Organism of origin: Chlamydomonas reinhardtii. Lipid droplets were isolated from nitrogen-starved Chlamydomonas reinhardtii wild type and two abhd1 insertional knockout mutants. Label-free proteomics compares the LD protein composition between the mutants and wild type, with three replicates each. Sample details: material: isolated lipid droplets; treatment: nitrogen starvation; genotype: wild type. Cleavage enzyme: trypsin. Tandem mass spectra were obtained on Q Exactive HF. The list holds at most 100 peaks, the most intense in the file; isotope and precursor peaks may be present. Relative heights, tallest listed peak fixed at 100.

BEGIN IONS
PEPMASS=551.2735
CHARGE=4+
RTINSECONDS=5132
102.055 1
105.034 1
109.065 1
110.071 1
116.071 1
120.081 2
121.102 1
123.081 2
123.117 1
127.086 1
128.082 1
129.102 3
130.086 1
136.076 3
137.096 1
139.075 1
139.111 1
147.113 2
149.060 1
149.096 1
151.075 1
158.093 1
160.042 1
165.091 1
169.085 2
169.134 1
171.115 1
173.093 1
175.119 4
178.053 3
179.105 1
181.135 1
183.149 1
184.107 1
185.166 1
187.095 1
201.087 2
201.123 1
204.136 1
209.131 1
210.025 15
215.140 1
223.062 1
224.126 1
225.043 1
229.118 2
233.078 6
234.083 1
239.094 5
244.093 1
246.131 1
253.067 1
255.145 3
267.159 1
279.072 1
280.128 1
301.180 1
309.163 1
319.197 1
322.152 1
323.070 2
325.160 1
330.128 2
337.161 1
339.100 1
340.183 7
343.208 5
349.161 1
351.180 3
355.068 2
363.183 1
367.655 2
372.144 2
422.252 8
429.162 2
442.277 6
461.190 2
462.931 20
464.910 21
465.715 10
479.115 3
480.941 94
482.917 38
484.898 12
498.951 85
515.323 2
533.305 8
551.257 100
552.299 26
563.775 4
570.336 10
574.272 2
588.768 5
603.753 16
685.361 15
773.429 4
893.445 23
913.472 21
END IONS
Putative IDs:
#1 HDHALC(cam)LTNNIDIDQVAPR - 99%
PTMs: carbamidomethylation on C6; Molecular formula: C92H148N30O31S; Error: +0.1 ppm; Matched intensity: 14%; Cleavages seen: 10 of 18; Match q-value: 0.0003; From protein: AB hydrolase-1 domain-containing protein (CHLRE_12g540550v5, A0A2K3D6X9); Residues whose order the peaks leave open: H1-A4, L7-N10, D12-I13, A17-P18
Annotated peaks: 175.119 [y1 +R] | 343.208 [y3 +AP] | 442.277 [y4 +V] | 570.336 [y5 +Q] | 685.361 [y6 +D] | 913.472 [y8 +DI] | 461.190 [b4] | 574.272 [b5 +L] | 367.655 [b6++ +C(cam)] | 588.768 [b10++] | 158.093 [y1-NH3] | 255.145 [y2-NH3] | 372.144 [b3-H2O] | 465.715 [b8-H2O++] | 110.071 [immonium H]